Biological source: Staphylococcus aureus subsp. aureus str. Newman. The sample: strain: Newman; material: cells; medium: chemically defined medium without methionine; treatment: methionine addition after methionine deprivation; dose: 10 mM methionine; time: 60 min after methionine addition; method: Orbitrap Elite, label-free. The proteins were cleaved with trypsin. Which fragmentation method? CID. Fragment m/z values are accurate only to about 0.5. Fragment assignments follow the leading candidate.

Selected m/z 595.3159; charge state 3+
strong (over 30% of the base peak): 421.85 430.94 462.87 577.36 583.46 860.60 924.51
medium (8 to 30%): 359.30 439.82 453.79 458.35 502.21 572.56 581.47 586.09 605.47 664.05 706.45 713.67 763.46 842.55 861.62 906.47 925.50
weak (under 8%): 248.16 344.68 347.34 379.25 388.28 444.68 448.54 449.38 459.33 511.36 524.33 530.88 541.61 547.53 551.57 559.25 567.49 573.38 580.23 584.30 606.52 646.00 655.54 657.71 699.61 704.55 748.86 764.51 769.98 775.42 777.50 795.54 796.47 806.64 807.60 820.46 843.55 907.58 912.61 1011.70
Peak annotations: y3 = 359.30, y4 = 458.35, y5 = 605.47, y6 = 706.45, y7 = 763.46, y8 = 860.60, y8^2 = 430.94, y13^2 = 699.61, b4 = 524.33, b7 = 795.54, b8 = 924.51, b8^2 = 462.87, b9^2 = 511.36, b12^2 = 664.05, b13^2 = 713.67, y8-H2O = 842.55, y8-H2O^2 = 421.85, b7-H2O = 777.50, b8-H2O = 906.47, b8-H2O^2 = 453.79, b9-H2O^2 = 502.21, b11-H2O^2 or b5 = 581.47, y4+i = 459.33, y5+i = 606.52, y7+i = 764.51, y8+i = 861.62, b8-H2O+i = 907.58, b8+i = 925.50
Proposed peptides:
#1 EKEHGTIEPGTFVALR	firm
Mods: none | Formula: C79H126N22O25 | Monoisotopic mass: 1782.9264 Da | Share of listed intensity explained: 61% | Bonds covered: 9 of 15 | Observed mass: 1782.926 Da